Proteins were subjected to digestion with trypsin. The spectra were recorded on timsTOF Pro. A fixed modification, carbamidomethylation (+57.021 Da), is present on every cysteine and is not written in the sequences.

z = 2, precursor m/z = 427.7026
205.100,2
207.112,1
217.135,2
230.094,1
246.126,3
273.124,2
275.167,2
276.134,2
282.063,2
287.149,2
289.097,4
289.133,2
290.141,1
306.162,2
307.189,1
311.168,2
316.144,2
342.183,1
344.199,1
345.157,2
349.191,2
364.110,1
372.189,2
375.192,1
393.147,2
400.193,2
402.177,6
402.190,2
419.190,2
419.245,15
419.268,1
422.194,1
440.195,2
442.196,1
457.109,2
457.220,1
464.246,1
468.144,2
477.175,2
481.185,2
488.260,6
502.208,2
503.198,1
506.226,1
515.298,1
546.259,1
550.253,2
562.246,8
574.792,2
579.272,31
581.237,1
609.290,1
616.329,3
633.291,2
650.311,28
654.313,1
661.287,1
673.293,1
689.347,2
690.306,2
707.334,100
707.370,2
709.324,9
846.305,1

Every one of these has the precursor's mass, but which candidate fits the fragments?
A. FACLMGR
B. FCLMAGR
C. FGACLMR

Candidate C, FGACLMR.

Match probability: 99%
Annotated peaks:
mz,ion
707.334,y6
579.272,y4
650.311,y5
419.245,y3
562.246,y4-NH3
289.097,GAC internal
306.162,y2
276.134,b3
205.100,b2
419.190,p-NH3²⁺
289.133,y2-NH3
633.291,y5-NH3
690.306,y6-NH3
345.157,ACL internal
290.141,y4²⁺